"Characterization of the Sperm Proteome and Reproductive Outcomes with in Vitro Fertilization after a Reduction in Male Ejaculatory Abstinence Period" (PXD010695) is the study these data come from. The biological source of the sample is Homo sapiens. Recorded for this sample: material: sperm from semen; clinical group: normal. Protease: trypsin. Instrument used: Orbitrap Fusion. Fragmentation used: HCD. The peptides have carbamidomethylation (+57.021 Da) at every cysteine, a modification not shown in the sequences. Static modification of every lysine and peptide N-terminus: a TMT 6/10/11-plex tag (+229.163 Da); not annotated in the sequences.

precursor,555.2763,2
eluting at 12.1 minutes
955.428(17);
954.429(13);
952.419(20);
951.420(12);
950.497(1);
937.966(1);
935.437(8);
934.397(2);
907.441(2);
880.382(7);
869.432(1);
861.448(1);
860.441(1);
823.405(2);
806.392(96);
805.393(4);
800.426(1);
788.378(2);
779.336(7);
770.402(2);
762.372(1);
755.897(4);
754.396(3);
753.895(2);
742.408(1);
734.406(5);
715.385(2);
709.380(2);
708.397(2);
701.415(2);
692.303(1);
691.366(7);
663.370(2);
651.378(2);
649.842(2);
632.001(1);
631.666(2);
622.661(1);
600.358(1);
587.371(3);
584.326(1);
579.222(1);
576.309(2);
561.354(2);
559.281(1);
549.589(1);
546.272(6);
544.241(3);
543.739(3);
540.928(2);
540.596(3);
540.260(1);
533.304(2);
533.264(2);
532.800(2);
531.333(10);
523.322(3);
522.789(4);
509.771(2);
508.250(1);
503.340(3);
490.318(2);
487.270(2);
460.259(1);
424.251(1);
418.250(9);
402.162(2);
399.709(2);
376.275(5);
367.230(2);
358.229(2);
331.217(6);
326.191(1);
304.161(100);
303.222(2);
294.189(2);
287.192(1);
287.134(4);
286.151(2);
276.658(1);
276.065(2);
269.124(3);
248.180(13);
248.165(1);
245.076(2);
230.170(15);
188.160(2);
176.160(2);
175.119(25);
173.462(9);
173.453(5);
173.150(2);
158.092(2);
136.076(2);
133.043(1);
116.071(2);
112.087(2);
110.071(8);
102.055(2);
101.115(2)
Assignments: 175.12: y1 | 304.16: y2 | 579.22: y4 | 692.30: y5 | 779.34: y6 | 331.22: b1 | 418.25: b2 | 531.33: b3 | 691.37: b4 | 806.39: b5 | 935.44: b6 | 158.09: y1-17 | 286.15: y2-18 | 287.13: y2-17 | 402.16: y3-17 | 788.38: b5-18 | 303.22: a1 | 503.34: a3 | 663.37: a4 | 907.44: a6 | 546.27: precursor-18(2+) | 245.08: DE internal | 276.07: CD internal | 102.06: imm(E) | 112.09: imm(R-17) | 133.04: imm(C(cam)) | 230.17: cleaved tag
Interpretation: TSICDER, very high
Modified residues: only the fixed ones; Precursor mass error: -0.5 ppm; Bond coverage: 6 of 6; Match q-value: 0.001; Protein match: ATP-citrate synthase (ACLY, P53396)